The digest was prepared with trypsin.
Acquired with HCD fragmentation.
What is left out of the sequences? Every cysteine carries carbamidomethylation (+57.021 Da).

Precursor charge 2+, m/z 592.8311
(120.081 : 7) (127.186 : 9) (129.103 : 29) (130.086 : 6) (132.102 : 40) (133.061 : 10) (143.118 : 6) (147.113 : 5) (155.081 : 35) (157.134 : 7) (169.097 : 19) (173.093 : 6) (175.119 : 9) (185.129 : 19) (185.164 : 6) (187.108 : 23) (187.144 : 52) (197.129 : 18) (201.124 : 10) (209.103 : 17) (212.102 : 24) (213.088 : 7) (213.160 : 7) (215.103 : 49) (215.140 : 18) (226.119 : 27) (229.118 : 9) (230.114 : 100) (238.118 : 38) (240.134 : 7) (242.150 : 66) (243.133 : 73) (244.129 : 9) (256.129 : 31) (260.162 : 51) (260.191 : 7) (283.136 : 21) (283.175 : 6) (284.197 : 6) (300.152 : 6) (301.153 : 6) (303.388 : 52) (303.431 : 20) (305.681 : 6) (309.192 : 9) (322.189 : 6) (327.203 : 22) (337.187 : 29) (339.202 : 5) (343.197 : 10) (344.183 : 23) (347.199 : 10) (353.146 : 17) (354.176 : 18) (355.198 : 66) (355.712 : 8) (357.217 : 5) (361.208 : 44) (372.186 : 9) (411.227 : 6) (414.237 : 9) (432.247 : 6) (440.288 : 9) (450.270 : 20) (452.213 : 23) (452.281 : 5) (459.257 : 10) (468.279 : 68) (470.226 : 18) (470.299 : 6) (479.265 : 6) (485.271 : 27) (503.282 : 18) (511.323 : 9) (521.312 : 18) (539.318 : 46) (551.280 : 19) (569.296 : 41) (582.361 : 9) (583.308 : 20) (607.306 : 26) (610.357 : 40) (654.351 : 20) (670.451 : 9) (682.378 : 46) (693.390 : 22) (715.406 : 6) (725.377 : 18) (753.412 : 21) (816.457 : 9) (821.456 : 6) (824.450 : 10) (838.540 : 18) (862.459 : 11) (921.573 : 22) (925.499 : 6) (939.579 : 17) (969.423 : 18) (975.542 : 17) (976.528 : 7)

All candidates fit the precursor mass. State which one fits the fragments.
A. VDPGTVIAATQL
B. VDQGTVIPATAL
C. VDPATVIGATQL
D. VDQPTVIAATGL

Choose A, VDPGTVIAATQL. Ion types: b and y; matched: 12 for A, 2 for B, 9 for C and 6 for D.

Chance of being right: 99%
Identified fragments: 132.102 [y1], 187.108 [a2], 215.103 [b2], 226.119 [internal-AAT-H2O], 238.118 [internal-PGT-H2O], 242.150 [y2-H2O], 243.133 [y2-NH3], 244.129 [internal-AAT], 256.129 [internal-PGT], 260.162 [y2], 284.197 [internal-VIA], 301.153 [internal-ATQ], 343.197 [y3-H2O], 344.183 [y3-NH3], 355.198 [internal-PGTV], 361.208 [y3], 372.186 [internal-AATQ], 414.237 [y4-H2O], 432.247 [y4], 452.213 [b5-H2O], 468.279 [internal-PGTVI], 470.226 [b5], 485.271 [y5-H2O], 503.282 [y5], 539.318 [internal-PGTVIA], 551.280 [b6-H2O], 569.296 [b6], 682.378 [b7], 753.412 [b8], 824.450 [b9], 925.499 [b10]